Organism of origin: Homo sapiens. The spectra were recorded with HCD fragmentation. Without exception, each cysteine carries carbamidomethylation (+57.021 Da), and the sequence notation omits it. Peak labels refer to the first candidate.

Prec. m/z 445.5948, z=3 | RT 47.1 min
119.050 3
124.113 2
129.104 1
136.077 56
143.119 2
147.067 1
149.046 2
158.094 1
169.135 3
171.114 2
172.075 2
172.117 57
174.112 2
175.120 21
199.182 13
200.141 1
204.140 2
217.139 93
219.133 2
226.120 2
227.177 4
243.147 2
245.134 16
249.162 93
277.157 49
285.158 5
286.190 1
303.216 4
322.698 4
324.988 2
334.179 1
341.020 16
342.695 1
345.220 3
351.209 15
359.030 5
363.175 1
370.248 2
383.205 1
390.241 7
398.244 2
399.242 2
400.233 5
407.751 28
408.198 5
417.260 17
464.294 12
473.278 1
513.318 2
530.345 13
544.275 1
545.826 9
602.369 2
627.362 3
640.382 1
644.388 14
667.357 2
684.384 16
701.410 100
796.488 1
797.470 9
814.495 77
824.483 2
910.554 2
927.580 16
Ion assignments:
175.120  y1
303.216  y2
417.260  y3
530.345  y4
644.388  y5
322.698  y5 2+
701.410  y6
351.209  y6 2+
814.495  y7
407.751  y7 2+
927.580  y8
464.294  y8 2+
545.826  y9 2+
602.369  y10 2+
245.134  b2
408.198  b3
158.094  y1-NH3
286.190  y2-NH3
400.233  y3-NH3
513.318  y4-NH3
627.362  y5-NH3
684.384  y6-NH3
342.695  y6-NH3 2+
797.470  y7-NH3
399.242  y7-NH3 2+
910.554  y8-NH3
217.139  a2
143.119  int(LG-CO)
171.114  int(LG)
172.075  int(GN)
199.182  int(LL-CO)
227.177  int(LL)
243.147  int(NK)
249.162  int(LY-CO)
277.157  int(LY)
285.158  int(LGN)
390.241  int(LYL)
398.244  int(LLGN)
136.077  Y immonium
Peptide call: MLYLLGNINKR
Assignment confidence: very high
Mods: none; Calculated monoisotopic mass: 1333.7540 Da; Error: +6.4 ppm; Share of listed intensity explained: 86%; Backbone bonds with an ion: 10 of 10; Protein: HBS1-like protein (HBS1L, Q9Y450); Protein's organism: Homo sapiens; Stretches of unproven order: none